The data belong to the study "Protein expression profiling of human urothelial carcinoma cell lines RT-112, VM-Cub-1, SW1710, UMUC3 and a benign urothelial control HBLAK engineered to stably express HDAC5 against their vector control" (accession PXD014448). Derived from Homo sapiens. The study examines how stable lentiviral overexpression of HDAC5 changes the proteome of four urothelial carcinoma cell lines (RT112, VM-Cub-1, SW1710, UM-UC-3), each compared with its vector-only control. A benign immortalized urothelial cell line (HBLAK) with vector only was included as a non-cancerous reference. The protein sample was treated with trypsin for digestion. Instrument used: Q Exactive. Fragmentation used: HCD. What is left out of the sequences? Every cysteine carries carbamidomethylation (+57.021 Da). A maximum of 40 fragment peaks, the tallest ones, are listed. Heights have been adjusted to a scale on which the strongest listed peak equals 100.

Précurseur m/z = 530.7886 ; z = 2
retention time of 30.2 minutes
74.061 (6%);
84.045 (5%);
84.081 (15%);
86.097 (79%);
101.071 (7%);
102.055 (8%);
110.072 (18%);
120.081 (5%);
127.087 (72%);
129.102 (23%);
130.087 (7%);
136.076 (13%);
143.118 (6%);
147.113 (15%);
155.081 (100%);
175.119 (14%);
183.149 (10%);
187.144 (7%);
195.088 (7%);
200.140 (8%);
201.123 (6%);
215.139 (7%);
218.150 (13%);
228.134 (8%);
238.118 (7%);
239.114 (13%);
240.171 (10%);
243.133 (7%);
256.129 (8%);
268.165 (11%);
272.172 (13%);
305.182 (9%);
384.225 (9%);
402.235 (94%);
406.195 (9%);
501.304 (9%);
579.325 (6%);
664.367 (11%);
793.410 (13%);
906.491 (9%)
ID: GPLEYVPSAK
Match confidence: 0.99
Not ruled out: nothing close
PTMs: none; Theoretical neutral mass: 1059.5601 Da; Bonds covered: 8 of 9; Protein match: Major vault protein (MVP, Q14764); Location: 361-370
What each peak is:
74.061 (6%) none;
84.045 (5%) imm(E-H2O);
84.081 (15%) imm(K-NH3);
86.097 (79%) imm(L/I);
101.071 (7%) none;
102.055 (8%) imm(E);
110.072 (18%) none;
120.081 (5%) none;
127.087 (72%) a(2);
129.102 (23%) y(1)-H2O;
130.087 (7%) y(1)-NH3;
136.076 (13%) imm(Y);
143.118 (6%) none;
147.113 (15%) y(1);
155.081 (100%) b(2);
175.119 (14%) none;
183.149 (10%) none;
187.144 (7%) none;
195.088 (7%) none;
200.140 (8%) y(2)-H2O;
201.123 (6%) y(2)-NH3;
215.139 (7%) internal LE-CO;
218.150 (13%) y(2);
228.134 (8%) none;
238.118 (7%) internal PSA-H2O;
239.114 (13%) none;
240.171 (10%) a(3);
243.133 (7%) internal LE;
256.129 (8%) internal PSA;
268.165 (11%) b(3);
272.172 (13%) none;
305.182 (9%) y(3);
384.225 (9%) y(4)-H2O;
402.235 (94%) y(4);
406.195 (9%) internal LEY;
501.304 (9%) y(5);
579.325 (6%) none;
664.367 (11%) y(6);
793.410 (13%) y(7);
906.491 (9%) y(8)